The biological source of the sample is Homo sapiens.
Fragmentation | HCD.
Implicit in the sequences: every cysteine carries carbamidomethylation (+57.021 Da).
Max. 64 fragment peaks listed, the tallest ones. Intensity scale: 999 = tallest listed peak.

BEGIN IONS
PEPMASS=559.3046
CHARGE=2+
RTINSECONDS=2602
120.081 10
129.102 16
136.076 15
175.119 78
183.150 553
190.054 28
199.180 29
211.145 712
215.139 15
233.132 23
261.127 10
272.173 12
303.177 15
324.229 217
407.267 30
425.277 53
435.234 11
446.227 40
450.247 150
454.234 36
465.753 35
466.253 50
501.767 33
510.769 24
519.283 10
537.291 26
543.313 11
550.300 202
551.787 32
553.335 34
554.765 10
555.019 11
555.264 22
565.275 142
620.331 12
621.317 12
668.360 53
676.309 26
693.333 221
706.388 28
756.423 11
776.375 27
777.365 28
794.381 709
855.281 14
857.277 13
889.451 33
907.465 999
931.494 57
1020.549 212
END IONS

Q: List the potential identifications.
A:
1. PLLTQDFQR (99%)

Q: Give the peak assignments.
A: imm(F) = 120.08, y1+ = 175.12, a2+ = 183.15, b2+ = 211.15, internal LT = 215.14, y2+ = 303.18, b3+ = 324.23, b4-H2O+ = 407.27, b4+ = 425.28, y3+ = 450.25, y7++ = 454.23, precursor-H2O++ = 550.30, b5+ = 553.34, y4+ = 565.28, b6+ = 668.36, y5-NH3+ = 676.31, y5+ = 693.33, y6-H2O+ = 776.38, y6+ = 794.38, y7-H2O+ = 889.45, y7+ = 907.47, y8+ = 1020.55

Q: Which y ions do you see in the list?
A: y1, y2, y3, y4, y5, y6, y7 and y8.

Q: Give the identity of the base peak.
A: m/z 907.465, ion y7+, the last 7 residues (LTQDFQR), charge 1+.

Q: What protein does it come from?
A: DDB1- and CUL4-associated factor 5 (DCAF5, Q96JK2), residues 27 to 35.

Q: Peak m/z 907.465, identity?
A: The peak at m/z 907.465 is the ion y7+, which here means the last 7 residues (LTQDFQR), charge 1+.